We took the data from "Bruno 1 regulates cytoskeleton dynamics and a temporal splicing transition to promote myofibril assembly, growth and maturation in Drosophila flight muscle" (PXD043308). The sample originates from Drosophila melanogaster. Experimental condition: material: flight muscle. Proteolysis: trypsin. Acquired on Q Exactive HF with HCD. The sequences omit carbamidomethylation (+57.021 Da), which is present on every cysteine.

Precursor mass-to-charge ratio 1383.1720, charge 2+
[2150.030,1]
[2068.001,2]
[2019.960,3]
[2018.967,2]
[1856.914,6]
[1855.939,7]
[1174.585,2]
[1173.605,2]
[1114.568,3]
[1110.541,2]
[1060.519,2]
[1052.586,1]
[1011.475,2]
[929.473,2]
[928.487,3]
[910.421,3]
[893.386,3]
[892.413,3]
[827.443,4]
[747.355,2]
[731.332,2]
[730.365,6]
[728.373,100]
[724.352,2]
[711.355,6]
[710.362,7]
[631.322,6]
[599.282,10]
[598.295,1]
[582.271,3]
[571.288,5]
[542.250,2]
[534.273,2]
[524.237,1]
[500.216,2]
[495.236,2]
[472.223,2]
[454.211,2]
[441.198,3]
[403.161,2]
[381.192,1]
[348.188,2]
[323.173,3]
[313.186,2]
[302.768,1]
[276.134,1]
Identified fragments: 348.188 [y3], 534.273 [y4], 631.322 [y5], 728.373 [y6], 827.443 [y7], 928.487 [y8], 1114.568 [y9], 1855.939 [y16], 2018.967 [y17], 2150.030 [y18], 276.134 [b2], 747.355 [b7], 910.421 [b8], 710.362 [y6-H2O], 711.355 [y6-NH3], 403.161 [b4-NH3], 500.216 [b5-NH3], 598.295 [b6-H2O], 599.282 [b6-NH3], 892.413 [b8-H2O], 893.386 [b8-NH3], 2019.960 [b18-H2O], 381.192 [int. PPW], 441.198 [int. PDEV], 495.236 [int. PPWN], 542.250 [int. PDEVT], 582.271 [int. PPWNS]
Possible identities: {"QFSGPVMYPDEVTSLWTVPPWNSK": "very likely, 90%"}
Error: +3.2 ppm | Protein match: Complex I-49kD (ND-49, Q9V4E0) | Location: 51-74 | Species: Drosophila melanogaster | Neutral mass: 2764.329 Da | Residues the ladder does not order: Q1-F2, S3-V6, P9-L15, N22-K24